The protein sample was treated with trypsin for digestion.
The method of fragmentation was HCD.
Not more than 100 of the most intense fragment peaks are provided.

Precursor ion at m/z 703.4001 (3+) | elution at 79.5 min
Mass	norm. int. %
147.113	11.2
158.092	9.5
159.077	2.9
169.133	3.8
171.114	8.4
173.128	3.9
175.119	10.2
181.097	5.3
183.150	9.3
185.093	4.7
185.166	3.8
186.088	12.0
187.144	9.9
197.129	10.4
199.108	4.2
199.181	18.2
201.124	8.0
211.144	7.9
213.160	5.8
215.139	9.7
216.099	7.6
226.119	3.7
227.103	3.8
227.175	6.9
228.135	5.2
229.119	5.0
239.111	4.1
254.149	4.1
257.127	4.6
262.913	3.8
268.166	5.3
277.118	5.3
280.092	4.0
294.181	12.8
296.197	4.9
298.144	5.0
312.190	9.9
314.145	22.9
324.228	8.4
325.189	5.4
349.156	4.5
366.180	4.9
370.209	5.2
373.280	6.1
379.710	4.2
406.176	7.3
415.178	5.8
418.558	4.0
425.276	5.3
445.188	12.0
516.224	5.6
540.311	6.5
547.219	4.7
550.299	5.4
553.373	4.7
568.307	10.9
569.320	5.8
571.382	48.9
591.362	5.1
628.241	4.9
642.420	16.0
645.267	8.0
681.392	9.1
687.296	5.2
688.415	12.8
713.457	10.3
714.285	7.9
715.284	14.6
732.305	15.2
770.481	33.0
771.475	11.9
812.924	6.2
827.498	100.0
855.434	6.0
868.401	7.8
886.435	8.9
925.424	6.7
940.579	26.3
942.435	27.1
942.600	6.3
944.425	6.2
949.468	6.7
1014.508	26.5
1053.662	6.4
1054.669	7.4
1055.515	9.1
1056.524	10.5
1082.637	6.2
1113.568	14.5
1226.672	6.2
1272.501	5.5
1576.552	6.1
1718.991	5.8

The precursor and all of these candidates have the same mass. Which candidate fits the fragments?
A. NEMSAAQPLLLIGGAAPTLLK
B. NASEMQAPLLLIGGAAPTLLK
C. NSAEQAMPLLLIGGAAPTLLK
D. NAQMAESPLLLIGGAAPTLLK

D, sequence NAQMAESPLLLIGGAAPTLLK.

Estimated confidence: 0.99
Marked peaks:
* 147.113 = y1
* 373.280 = y3
* 187.144 = y3^2
* 571.382 = y5
* 642.420 = y6
* 713.457 = y7
* 770.481 = y8
* 827.498 = y9
* 940.579 = y10
* 1053.662 = y11
* 186.088 = b2
* 314.145 = b3
* 445.188 = b4
* 516.224 = b5
* 645.267 = b6
* 732.305 = b7
* 942.435 = b9
* 1055.515 = b10
* 553.373 = y5-H2O
* 628.241 = b6-NH3
* 714.285 = b7-H2O
* 158.092 = a2
* 171.114 = int. IG
* 181.097 = int. PT-H2O
* 183.150 = int. PL-CO
* 185.093 = int. SP
* 197.129 = int. TL-H2O
* 199.108 = int. PT
* 199.181 = int. LL-CO
* 211.144 = int. PL
* 215.139 = int. TL
* 227.175 = int. LL
* 228.135 = int. IGG
* 257.127 = int. GGAA
* 294.181 = int. PTL-H2O
* 312.190 = int. PTL
* 324.228 = int. PLL
* 425.276 = int. PTLL
* 1054.669 = y11 13C
* 1056.524 = b10 13C